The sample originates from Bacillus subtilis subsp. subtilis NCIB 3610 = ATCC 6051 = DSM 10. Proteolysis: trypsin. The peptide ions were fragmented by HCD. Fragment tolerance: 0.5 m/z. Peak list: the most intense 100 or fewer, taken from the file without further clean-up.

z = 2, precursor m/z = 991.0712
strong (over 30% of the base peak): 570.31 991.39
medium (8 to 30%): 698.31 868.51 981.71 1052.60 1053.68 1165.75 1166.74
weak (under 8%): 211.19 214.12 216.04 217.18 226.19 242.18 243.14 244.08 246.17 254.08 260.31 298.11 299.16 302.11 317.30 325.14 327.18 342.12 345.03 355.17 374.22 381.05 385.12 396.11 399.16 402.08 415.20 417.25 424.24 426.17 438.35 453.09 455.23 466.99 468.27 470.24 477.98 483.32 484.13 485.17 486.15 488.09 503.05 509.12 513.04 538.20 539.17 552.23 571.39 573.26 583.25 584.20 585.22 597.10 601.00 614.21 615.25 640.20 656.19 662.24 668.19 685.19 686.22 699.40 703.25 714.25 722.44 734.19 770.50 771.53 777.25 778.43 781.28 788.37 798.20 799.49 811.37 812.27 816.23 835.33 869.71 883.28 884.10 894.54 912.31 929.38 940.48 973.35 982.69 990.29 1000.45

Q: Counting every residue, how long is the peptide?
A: The peptide is 20 residues long.

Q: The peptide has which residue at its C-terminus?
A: Lysine, symbol K.

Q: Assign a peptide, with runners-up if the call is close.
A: TNEGTEALLALGIKPVGAVK - very high, 99%

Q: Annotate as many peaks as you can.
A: y6 = 570.31, y11 = 1052.60, y9 = 868.51, y10 = 981.71, y12 = 1165.75, y7 = 698.31, y11 13C = 1053.68, y12 13C = 1166.74, y10 13C = 982.69, b7-H2O = 685.19, y4 = 374.22, b2 = 216.04, b5-NH3 = 486.15, b3-H2O = 327.18, y6 13C = 571.39, y2 = 246.17, y7 13C = 699.40, b9-NH3 = 912.31, b6-H2O = 614.21, b7 = 703.25, b10 = 1000.45, b4-NH3 = 385.12, b8 = 816.23, b3 = 345.03, a8 = 788.37, y8 = 811.37, y3-H2O = 299.16, y19^2+ = 940.48, b9 = 929.38, b5 = 503.05, b4 = 402.08, y5-H2O = 455.23

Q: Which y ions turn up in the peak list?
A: y2, y4, y6, y7, y8, y9, y10, y11, y12 and y19.